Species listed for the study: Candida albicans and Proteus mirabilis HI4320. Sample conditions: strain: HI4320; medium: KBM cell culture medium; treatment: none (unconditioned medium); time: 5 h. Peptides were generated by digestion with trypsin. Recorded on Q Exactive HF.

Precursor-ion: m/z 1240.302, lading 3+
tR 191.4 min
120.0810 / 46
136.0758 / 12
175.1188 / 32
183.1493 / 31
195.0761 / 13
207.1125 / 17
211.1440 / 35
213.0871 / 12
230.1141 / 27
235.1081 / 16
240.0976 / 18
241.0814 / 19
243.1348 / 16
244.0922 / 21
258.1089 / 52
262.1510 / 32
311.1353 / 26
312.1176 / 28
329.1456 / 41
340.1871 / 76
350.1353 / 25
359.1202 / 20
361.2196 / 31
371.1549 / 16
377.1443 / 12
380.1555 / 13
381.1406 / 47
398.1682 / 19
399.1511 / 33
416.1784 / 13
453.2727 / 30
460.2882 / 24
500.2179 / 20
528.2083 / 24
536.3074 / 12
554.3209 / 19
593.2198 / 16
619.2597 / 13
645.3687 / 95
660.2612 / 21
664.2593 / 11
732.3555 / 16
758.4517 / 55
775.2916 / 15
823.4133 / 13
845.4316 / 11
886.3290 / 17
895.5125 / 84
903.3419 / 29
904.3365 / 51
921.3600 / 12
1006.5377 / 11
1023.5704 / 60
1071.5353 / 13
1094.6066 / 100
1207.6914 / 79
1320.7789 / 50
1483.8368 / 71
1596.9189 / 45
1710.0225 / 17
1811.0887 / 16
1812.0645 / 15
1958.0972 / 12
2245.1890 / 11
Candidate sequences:
1) QEASFDNEPLELTGTEFTLLYLLAQHLGQVVSR: 0.99
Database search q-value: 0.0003 | Protein: Transcriptional regulatory protein CpxR (cpxR, B4F155) | Location: 146-178 | Organism: Proteus mirabilis | Precursor neutral mass: 3717.884 Da
Explained peaks: 175.1188 = y1, 262.1510 = y2, 361.2196 = y3, 460.2882 = y4, 645.3687 = y6, 758.4517 = y7, 895.5125 = y8, 1023.5704 = y9, 1094.6066 = y10, 1207.6914 = y11, 1320.7789 = y12, 1483.8368 = y13, 1596.9189 = y14, 1710.0225 = y15, 258.1089 = b2, 329.1456 = b3, 416.1784 = b4, 921.3600 = b8, 1006.5377 = y9-NH3, 240.0976 = b2-H2O, 241.0814 = b2-NH3, 311.1353 = b3-H2O, 312.1176 = b3-NH3, 398.1682 = b4-H2O, 399.1511 = b4-NH3, 660.2612 = b6-H2O, 775.2916 = b7-NH3, 903.3419 = b8-H2O, 904.3365 = b8-NH3, 230.1141 = a2, 183.1493 = int PL-CO, 207.1125 = int SF-CO, 211.1440 = int PL, 235.1081 = int SF, 243.1348 = int LE, 244.0922 = int NE, 340.1871 = int EPL, 350.1353 = int SFD, 359.1202 = int DNE, 377.1443 = int FDN, 453.2727 = int PLEL, 554.3209 = int PLELT, 120.0810 = imm(F), 136.0758 = imm(Y)